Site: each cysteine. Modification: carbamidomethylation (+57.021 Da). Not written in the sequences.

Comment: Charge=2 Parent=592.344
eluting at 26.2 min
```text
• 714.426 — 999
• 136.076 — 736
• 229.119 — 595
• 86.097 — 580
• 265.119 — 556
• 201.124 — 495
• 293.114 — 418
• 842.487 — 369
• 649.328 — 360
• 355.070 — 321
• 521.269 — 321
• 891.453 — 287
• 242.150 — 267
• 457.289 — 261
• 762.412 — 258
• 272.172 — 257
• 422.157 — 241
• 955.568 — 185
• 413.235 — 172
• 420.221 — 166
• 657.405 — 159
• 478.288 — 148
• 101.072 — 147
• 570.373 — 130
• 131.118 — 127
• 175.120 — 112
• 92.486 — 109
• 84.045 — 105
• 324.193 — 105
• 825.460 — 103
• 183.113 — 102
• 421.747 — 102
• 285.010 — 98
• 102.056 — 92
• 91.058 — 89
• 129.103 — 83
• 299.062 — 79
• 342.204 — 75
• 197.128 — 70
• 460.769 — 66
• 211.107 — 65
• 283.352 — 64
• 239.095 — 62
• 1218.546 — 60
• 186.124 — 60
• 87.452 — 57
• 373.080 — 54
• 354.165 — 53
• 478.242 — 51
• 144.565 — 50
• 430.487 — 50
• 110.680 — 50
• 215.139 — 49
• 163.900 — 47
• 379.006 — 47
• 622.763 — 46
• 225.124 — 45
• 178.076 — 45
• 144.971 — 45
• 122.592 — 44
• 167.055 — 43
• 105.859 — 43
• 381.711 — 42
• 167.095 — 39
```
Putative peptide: EVLQGSLGKPR (confidence 0.99)
Modifications: none
Molecular formula: C51H90N16O16
Calculated mass: 1182.6721 Da
Bond coverage: 8 of 10
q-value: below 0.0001
Protein: Ribosomal protein (rpl10a, A0A8C4GSZ2)
Measured neutral mass: 1182.673 Da
Order not fixed by the main ion series: E1-V2, G8-K9
Ion assignments:
y1 +R	175.120
y2 +P	272.172
y4 +GK	457.289
y5 +L	570.373
y6 +S	657.405
y7 +G	714.426
y8 +Q	842.487
y8++	421.747
y9 +L	955.568
y9++	478.288
b2 +EV	229.119
b3 +L	342.204
y8-NH3	825.460
y8-NH3++	413.235
b2-H2O	211.107
b3-H2O	324.193
a1	102.056
a2	201.124
GK internal	186.124
LQ internal	242.150
imm. E-H2O	84.045
imm. L/I	86.097
imm. Q	101.072

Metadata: The material is from Dicentrarchus labrax. The sample: material: liver; time: 85 days of feeding. Enzyme used for proteolysis: trypsin. For these measurements the instrument was Q Exactive.